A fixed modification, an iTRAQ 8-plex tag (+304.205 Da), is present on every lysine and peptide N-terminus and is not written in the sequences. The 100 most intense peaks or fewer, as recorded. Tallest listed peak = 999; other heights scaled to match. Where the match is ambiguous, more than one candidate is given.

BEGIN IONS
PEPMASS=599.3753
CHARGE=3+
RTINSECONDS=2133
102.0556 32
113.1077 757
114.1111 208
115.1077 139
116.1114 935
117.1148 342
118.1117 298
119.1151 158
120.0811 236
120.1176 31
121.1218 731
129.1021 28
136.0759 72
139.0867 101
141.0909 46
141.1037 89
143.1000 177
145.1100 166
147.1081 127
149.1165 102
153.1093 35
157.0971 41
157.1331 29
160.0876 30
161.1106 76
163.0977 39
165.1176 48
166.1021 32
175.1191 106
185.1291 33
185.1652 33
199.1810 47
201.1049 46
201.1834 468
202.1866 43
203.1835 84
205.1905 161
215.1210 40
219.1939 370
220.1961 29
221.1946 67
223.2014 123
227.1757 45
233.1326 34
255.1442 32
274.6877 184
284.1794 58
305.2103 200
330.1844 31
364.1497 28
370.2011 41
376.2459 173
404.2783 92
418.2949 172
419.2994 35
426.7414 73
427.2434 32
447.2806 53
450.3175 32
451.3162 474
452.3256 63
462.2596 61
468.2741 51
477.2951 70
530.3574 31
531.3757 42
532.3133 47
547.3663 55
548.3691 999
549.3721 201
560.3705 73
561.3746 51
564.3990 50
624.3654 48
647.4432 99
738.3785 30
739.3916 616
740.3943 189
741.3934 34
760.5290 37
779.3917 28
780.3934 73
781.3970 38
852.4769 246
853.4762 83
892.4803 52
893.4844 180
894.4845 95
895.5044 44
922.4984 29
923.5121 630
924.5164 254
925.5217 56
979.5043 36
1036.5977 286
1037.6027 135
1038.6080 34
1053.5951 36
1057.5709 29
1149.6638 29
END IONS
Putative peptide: ATFDIALIVPK
Reliability: 0.99
Elemental formula: C71[13C]14H142N18[15N]2O21 | Precursor error: -1.6 ppm | Share of listed intensity explained: 64% | Backbone bonds with an ion: 10 of 10 | Protein: Aminopeptidase (A0A3Q1G8D2) | Residues: 214-224
Matched peaks: {"113.11": "reporter", "114.11": "reporter", "115.11": "reporter", "116.11": "reporter", "117.11": "reporter", "118.11": "reporter", "119.12": "reporter", "120.12": "reporter", "121.12": "reporter", "157.13": "int IA-CO", "185.13": "int IA", "199.18": "int LI-CO", "227.18": "int LI", "274.69": "y(2) 2+", "305.21": "tag ion", "364.15": "int TFD", "376.25": "b(1)", "451.32": "y(1)", "477.30": "b(2)", "530.36": "y(2)-H2O", "548.37": "y(2)", "549.37": "y(2) iso1", "624.37": "b(3)", "647.44": "y(3)", "739.39": "b(4)", "740.39": "b(4) iso1", "741.39": "b(4) iso2", "760.53": "y(4)", "852.48": "b(5)", "853.48": "b(5) iso1", "923.51": "b(6)", "924.52": "b(6) iso1", "925.52": "b(6) iso2", "1036.60": "b(7)", "1037.60": "b(7) iso1", "1038.61": "b(7) iso2", "1149.66": "b(8)"}

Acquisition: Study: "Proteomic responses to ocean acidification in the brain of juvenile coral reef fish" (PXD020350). Sample organism: Acanthochromis polyacanthus. The sample: material: whole brain; time: juvenile, 5 weeks old; extract: protein, tryptic peptides, SCX fractionated; mixed channels: control and elevated CO2 (short-term, long-term, inter-generational) for sensitive and tolerant parental phenotypes. For digestion, trypsin was used. These spectra were measured on Q Exactive HF.